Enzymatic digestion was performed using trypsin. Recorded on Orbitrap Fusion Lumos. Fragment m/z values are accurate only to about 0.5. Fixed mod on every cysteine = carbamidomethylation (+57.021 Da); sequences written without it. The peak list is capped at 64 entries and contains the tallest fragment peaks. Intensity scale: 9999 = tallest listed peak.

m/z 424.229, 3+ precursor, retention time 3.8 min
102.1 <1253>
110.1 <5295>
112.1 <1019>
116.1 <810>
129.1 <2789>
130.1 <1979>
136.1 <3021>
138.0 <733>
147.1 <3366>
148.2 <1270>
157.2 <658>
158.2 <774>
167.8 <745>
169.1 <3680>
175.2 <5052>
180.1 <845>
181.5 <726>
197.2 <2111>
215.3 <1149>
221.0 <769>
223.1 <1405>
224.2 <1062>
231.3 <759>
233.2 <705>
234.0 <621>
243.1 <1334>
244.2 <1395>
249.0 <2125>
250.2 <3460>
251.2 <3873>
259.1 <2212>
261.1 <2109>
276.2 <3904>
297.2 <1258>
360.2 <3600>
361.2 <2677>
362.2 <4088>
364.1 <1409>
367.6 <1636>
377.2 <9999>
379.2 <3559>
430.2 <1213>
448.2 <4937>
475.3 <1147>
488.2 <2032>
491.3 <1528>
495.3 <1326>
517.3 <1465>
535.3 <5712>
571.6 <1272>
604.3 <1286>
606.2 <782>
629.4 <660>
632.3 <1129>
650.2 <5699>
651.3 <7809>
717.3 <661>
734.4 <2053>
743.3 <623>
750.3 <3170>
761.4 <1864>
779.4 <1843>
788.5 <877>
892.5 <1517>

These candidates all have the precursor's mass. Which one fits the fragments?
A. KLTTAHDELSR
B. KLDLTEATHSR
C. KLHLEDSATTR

KLHLEDSATTR, labeled C.

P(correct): 99%
Fragment ions: 110.1 immonium H, 157.2 y1-H2O, 158.2 y1-NH3, 175.2 y1, 259.1 y2-NH3 or y5-H2O++, 276.2 y2, 362.2 b3-NH3, 377.2 y3, 379.2 b3, 430.2 y4-H2O, 448.2 y4, 475.3 b4-NH3, 535.3 y5, 650.2 y6, 779.4 y7, 892.5 y8